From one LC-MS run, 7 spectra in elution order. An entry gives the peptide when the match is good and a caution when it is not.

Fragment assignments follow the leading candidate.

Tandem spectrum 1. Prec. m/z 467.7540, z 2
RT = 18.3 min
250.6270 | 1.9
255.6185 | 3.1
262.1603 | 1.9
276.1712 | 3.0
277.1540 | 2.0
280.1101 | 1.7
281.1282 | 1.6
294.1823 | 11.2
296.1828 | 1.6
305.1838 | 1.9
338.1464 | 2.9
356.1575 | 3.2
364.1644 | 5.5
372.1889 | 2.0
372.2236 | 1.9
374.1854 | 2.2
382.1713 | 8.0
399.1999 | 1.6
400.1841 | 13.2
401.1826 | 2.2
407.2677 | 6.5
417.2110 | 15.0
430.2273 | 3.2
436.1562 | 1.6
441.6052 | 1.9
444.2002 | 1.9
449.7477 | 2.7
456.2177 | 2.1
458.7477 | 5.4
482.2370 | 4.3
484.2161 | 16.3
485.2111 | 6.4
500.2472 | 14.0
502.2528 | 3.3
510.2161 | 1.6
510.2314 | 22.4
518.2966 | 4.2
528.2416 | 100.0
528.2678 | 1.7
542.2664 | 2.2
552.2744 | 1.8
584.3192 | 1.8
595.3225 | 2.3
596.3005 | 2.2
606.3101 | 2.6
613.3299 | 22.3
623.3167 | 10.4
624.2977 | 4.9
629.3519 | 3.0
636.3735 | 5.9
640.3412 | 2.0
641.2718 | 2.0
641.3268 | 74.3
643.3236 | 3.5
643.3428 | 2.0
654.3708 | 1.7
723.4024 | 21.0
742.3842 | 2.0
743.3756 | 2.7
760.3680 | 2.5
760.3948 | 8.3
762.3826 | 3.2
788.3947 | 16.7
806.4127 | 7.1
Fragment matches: 294.1823 y2 +FK | 407.2677 y3 +L | 636.3735 y5 +TQ | 723.4024 y6 +S | 400.1841 b4 | 528.2416 b5 +Q | 641.3268 b6 +L | 788.3947 b7 +F | 276.1712 y2-H2O | 277.1540 y2-NH3 | 518.2966 y4-NH3 | 281.1282 b3-H2O | 382.1713 b4-H2O | 510.2314 b5-H2O | 623.3167 b6-H2O | 624.2977 b6-NH3 | 372.1889 a4 | 500.2472 a5 | 613.3299 a6 | 458.7477 precursor-H2O++ | 430.2273 internal STQL
Shortlist:
1. QT[Dehydrated]STQLFK: 85%

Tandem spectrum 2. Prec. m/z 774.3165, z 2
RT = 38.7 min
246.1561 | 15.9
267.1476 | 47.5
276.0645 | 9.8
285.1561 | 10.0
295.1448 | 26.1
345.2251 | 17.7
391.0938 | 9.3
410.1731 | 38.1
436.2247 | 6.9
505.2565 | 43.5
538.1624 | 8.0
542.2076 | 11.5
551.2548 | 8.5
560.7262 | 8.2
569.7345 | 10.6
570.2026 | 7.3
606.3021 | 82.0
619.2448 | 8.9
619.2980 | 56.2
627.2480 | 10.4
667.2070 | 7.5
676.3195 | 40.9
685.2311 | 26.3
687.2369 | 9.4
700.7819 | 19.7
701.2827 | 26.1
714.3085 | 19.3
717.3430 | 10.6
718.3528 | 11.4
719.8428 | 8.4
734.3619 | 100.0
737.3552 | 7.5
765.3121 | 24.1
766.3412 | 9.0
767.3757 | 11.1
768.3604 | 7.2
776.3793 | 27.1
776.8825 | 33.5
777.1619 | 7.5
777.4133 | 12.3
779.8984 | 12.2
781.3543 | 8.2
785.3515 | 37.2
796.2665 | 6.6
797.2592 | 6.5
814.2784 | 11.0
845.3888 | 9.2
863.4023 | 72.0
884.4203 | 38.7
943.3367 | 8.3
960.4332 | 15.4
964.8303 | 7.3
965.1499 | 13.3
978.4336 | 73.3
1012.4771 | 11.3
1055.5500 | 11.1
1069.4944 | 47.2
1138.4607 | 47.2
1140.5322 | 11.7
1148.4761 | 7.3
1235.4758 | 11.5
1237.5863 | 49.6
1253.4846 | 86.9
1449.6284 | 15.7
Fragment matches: 246.1561 y2 +AR | 345.2251 y3 +V | 505.2565 y4 +C[Carbamidomethyl] | 606.3021 y5 +T | 734.3619 y6 +Q | 863.4023 y7 +E | 978.4336 y8 +D | 1138.4607 y9 +C[Carbamidomethyl] | 569.7345 y9++ | 1253.4846 y10 +D | 627.2480 y10++ | 700.7819 y11++ +F | 295.1448 b2 +FF | 410.1731 b3 +D | 570.2026 b4 +C[Carbamidomethyl] | 685.2311 b5 +D | 814.2784 b6 +E | 717.3430 y6-NH3 | 845.3888 y7-H2O | 560.7262 y9-H2O++ | 1235.4758 y10-H2O | 796.2665 b6-H2O | 267.1476 a2 | 542.2076 a4 | 765.3121 precursor-H2O++ | 276.0645 internal DC[Carbamidomethyl] | 391.0938 internal DC[Carbamidomethyl]D | 538.1624 internal FDC[Carbamidomethyl]D | 701.2827 y11++ 13C
Shortlist:
1. FFDC[Carbamidomethyl]DEQTC[Carbamidomethyl]VAR: 99%

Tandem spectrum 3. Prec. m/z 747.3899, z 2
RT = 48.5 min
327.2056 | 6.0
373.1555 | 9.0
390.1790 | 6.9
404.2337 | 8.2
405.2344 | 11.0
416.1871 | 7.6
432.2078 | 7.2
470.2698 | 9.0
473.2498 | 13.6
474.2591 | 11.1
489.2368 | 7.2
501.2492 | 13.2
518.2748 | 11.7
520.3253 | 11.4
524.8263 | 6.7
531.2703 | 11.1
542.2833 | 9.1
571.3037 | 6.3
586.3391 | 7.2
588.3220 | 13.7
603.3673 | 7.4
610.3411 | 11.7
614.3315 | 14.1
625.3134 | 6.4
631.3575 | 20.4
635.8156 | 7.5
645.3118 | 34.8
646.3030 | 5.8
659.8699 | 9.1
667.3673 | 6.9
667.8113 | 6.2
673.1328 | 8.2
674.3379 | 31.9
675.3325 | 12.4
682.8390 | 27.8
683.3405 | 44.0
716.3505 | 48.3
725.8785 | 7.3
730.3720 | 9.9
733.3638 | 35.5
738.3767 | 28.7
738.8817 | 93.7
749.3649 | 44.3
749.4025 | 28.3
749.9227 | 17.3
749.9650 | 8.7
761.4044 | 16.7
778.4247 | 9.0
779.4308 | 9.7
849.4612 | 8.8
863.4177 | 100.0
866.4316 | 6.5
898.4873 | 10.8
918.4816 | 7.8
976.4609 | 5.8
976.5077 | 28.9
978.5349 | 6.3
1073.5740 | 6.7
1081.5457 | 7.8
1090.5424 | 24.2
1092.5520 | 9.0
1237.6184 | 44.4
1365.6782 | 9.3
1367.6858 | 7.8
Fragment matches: 432.2078 y3 +RPC[Carbamidomethyl] | 531.2703 y4 +V | 645.3118 y5 +N | 716.3505 y6 +A | 863.4177 y7 +F | 976.5077 y8 +L | 1090.5424 y9 +N | 1237.6184 y10 +F | 1365.6782 y11 +Q | 683.3405 y11++ | 404.2337 b3 +KQF | 518.2748 b4 +N | 631.3575 b5 +L | 778.4247 b6 +F | 849.4612 b7 +A | 501.2492 b4-NH3 | 614.3315 b5-NH3 | 761.4044 b6-NH3 | 473.2498 b8-H2O++ | 738.3767 precursor-H2O++ | 738.8817 precursor-NH3++ | 390.1790 internal QFN
Shortlist:
1. KQFNLFANVRPC[Carbamidomethyl]: 99%

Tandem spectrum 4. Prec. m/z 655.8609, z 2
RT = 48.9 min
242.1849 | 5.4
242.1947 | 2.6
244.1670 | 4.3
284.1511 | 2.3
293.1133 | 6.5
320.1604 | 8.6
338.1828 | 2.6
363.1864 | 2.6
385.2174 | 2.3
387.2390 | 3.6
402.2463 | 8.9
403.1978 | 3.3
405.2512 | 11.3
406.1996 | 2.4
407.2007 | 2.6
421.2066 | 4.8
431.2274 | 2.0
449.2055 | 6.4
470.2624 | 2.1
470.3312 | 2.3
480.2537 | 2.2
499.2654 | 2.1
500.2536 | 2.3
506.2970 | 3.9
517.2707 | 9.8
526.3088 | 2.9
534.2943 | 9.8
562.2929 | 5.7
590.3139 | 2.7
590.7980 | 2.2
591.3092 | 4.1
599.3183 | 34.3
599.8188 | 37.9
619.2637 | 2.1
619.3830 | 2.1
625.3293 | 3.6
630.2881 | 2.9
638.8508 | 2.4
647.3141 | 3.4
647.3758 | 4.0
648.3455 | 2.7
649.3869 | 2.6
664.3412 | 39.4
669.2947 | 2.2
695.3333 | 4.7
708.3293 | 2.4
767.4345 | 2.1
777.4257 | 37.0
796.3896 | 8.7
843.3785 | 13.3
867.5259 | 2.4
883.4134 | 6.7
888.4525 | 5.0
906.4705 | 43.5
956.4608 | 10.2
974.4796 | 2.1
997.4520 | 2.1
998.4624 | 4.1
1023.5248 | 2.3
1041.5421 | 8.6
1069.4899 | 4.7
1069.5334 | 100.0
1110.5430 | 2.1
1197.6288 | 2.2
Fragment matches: none made
Shortlist: unassigned

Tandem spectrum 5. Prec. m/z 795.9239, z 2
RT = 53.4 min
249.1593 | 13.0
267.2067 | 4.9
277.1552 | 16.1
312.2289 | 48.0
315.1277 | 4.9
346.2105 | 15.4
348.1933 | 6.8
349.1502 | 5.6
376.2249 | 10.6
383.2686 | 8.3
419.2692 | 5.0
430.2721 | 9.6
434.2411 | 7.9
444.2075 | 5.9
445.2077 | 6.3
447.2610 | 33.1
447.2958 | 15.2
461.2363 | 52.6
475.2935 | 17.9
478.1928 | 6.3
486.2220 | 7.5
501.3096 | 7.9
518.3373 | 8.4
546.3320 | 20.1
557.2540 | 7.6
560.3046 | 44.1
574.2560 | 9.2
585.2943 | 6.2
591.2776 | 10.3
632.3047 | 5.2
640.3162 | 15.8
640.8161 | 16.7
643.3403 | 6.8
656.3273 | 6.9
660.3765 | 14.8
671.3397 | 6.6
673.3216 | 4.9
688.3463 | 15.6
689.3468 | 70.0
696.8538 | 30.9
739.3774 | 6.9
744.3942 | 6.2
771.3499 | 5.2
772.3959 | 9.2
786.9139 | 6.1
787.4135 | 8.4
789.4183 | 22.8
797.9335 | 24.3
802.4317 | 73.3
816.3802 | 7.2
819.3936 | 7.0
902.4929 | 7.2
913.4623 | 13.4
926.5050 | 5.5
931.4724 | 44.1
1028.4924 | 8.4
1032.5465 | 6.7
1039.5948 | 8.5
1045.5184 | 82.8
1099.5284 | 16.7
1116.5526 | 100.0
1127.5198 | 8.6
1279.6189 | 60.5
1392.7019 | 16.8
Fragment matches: none made
Shortlist: not identified

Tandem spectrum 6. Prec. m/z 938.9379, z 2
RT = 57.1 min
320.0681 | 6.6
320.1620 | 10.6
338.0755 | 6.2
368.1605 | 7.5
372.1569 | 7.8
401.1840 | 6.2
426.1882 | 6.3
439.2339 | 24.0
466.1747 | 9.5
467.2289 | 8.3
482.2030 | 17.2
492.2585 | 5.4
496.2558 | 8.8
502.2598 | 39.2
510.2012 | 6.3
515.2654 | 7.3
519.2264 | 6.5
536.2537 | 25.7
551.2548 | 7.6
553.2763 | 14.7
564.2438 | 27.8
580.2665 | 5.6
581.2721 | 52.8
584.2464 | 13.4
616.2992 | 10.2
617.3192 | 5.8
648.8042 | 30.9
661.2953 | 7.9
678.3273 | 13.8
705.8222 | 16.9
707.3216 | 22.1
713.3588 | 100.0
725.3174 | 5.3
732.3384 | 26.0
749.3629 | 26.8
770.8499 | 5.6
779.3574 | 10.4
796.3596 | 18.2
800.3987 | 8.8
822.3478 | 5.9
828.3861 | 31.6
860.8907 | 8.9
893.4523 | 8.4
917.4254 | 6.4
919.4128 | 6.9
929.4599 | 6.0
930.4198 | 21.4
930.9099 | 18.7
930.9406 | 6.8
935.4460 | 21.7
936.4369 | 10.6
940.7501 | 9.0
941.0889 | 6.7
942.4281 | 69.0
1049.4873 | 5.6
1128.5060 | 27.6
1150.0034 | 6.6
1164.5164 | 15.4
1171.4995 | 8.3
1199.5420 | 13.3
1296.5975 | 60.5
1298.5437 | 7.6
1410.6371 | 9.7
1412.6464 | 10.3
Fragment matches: 502.2598 y4 | 616.2992 y5 +N | 713.3588 y6 +P | 828.3861 y7 +D | 942.4281 y8 +N | 1128.5060 y9 +W | 1199.5420 y10 +A | 1296.5975 y11 +P | 648.8042 y11++ | 1410.6371 y12 +N | 705.8222 y12++ | 779.3574 y13++ +F | 860.8907 y14++ +Y | 320.1620 b3 +VGY | 467.2289 b4 +F | 581.2721 b5 +N | 678.3273 b6 +P | 749.3629 b7 +A | 935.4460 b8 +W | 1049.4873 b9 +N | 1164.5164 b10 +D | 770.8499 y13-NH3++ | 564.2438 b5-NH3 | 661.2953 b6-NH3 | 732.3384 b7-NH3 | 917.4254 b8-H2O | 439.2339 a4 | 930.4198 precursor-NH3++ | 368.1605 internal GYF | 482.2030 internal GYFN | 584.2464 internal PAWND
Shortlist:
1. VGYFNPAWNDPNPT[Formyl]EK: 85%

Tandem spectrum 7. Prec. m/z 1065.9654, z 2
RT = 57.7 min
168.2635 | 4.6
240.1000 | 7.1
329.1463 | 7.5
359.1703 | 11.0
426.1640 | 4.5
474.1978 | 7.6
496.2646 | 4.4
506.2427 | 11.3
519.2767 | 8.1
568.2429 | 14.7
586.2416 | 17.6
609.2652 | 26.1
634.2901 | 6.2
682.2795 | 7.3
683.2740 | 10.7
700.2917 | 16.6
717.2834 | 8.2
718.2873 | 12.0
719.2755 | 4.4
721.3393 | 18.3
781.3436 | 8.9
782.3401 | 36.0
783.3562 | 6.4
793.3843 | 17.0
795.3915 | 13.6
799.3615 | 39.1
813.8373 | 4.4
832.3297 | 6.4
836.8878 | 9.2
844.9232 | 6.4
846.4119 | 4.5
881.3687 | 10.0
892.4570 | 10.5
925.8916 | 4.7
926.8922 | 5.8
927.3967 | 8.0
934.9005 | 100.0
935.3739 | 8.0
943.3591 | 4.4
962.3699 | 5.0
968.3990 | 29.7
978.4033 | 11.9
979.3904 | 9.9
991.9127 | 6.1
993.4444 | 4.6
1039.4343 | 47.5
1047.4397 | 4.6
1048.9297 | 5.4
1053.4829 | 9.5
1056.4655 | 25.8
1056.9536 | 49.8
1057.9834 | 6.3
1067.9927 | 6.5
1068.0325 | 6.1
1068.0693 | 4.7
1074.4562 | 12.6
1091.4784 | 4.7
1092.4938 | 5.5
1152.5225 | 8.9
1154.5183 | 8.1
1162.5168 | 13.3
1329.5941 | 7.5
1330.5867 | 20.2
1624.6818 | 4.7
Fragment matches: 519.2767 y5 | 721.3393 y7 +SD | 881.3687 y8 +C[Carbamidomethyl] | 968.3990 y9 +S | 1039.4343 y10 +A | 1152.5225 y11 +I | 1624.6818 y15 | 934.9005 y17++ +PF | 991.9127 y18++ +N | 359.1703 b3 +FNP | 506.2427 b4 +F | 978.4033 b8 | 1091.4784 b9 +I | 1162.5168 b10 +A | 568.2429 y11-NH3++ | 925.8916 y17-H2O++ | 718.2873 b6-NH3 | 832.3297 b7-NH3 | 1074.4562 b9-NH3 | 1056.4655 precursor-H2O++ | 1056.9536 precursor-NH3++ | 474.1978 internal PFND | 717.2834 internal PFNDNE
Shortlist:
1. FNPFNDNEIASC[Carbamidomethyl]SDDGTVK isolated at M+1: 99%

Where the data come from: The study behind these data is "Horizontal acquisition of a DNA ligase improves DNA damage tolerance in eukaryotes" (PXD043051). Species sampled: Adineta vaga. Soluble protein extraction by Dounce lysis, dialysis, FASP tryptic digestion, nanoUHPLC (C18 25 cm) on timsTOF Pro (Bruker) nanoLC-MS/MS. Digested with trypsin. Instrument | timsTOF Pro.